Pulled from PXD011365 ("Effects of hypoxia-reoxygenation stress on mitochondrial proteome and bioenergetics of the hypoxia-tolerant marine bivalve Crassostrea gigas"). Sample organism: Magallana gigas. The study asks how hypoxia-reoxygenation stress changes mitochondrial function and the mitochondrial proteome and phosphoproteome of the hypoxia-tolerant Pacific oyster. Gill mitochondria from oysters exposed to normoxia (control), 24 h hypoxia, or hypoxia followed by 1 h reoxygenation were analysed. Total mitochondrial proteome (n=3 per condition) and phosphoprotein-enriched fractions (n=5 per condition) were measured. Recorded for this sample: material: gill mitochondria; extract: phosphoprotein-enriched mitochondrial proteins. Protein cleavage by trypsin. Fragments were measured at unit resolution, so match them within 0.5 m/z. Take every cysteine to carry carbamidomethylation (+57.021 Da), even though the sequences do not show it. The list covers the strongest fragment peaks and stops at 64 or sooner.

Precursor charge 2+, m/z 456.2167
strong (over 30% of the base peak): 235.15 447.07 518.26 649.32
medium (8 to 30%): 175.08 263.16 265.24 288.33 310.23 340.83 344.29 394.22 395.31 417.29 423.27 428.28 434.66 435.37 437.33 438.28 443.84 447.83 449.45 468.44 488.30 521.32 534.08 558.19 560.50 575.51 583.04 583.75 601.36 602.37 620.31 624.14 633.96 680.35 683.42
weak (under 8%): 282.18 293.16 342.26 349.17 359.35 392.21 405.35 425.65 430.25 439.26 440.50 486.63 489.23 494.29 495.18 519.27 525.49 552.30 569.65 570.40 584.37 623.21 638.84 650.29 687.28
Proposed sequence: DFMTEIR
Estimated confidence: high, 95%
Runners-up: none
Modifications: none | Molecular formula: C39H62N10O13S | Bond coverage: 5 of 6 | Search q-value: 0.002 | Neutral mass: 910.419 Da
Assignments: 175.08 y1, 235.15 a2, 263.16 b2, 288.33 y2, 394.22 b3, 417.29 y3, 447.07 precursor-H2O^2, 518.26 y4, 519.27 y4+i, 624.14 b5, 649.32 y5, 650.29 y5+i